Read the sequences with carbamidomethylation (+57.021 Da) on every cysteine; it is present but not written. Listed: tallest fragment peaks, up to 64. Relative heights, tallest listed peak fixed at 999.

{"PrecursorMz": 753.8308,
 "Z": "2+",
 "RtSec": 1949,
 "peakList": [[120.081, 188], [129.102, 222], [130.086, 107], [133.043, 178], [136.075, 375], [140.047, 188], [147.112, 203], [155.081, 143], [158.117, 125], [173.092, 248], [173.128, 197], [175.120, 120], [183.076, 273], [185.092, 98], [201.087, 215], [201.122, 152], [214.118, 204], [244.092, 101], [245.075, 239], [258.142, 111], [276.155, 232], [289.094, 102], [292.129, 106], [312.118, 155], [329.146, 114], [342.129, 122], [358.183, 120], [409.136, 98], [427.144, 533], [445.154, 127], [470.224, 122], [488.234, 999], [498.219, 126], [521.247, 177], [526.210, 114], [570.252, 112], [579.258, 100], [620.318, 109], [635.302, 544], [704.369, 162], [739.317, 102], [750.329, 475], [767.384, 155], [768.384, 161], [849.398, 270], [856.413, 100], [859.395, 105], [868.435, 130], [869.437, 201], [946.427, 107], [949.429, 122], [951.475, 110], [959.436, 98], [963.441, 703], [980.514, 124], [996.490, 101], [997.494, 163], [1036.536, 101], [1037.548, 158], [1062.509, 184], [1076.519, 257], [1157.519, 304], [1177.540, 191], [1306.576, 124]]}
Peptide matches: {"EAEDVNVDFPDEK": "confident"}
PTMs: none; Calculated mass: 1505.6522 Da; Explained intensity: 56%; Bonds covered: 10 of 12; Protein: Spectrin beta chain, non-erythrocytic 1 (SPTBN1, A0A2B4S1N6); Precursor neutral mass: 1505.647 Da; Specificity: one end was not made by the enzyme; Order not fixed by the main ion series: E1-A2, P10-D11
Peak annotations:
- 120.081: immonium F
- 129.102: y1-H2O
- 130.086: y1-NH3
- 147.112: y1
- 173.092: a2
- 183.076: b2-H2O
- 201.087: b2
- 214.118: int VN
- 245.075: int ED
- 258.142: y2-H2O
- 276.155: y2
- 312.118: b3-H2O
- 329.146: int DVN
- 342.129: int PDE
- 427.144: b4-H2O
- 445.154: b4
- 470.224: y4-H2O
- 488.234: y4
- 526.210: b5-H2O
- 635.302: y5
- 750.329: y6
- 849.398: y7
- 963.441: y8
- 1062.509: y9
- 1177.540: y10
- 1306.576: y11

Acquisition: The digestion used trypsin. The experiment used HCD for fragmentation.